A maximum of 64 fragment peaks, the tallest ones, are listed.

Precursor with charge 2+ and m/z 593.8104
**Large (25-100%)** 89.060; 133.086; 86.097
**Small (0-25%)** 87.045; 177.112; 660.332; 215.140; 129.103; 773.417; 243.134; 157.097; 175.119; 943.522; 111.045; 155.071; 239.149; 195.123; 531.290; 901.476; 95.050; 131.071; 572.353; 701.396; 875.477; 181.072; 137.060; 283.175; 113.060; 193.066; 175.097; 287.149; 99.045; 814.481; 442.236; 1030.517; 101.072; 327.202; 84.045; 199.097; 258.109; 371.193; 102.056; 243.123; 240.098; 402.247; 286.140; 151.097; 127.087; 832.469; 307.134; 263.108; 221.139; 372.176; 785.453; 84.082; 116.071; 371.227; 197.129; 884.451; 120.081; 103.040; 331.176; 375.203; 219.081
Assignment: [Carbamyl]-LEQIEENLR
ID confidence: 0.90
Modifications: carbamylation on the N-terminus
Calculated mass: 1185.5990 Da
Matched intensity: 25%
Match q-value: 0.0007
Protein match: Hydroxylamine dehydrogenase (hao, A0A0S4KTM8)
Observed mass: 1185.606 Da
Residues whose order the peaks leave open: N7-L8
Explained peaks: y1+ (175.119); y3+ (402.247); y4+ (531.290); y5+ (660.332); y6+ (773.417); y7+ (901.476); y8+ (1030.517); b1+ (157.097); b2+ (286.140); y7-NH3+ (884.451); y7-H2O++ (442.236); a1+ (129.103); EQI internal (371.193); IEE internal (372.176); immonium E-H2O (84.045); immonium L/I (86.097); immonium Q (101.072); immonium E (102.056)

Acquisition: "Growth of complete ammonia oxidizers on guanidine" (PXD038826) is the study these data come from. The sample under study is from Candidatus Nitrospira inopinata. Proteolysis was carried out with trypsin. The instrument was Q Exactive HF, and the fragmentation method was HCD.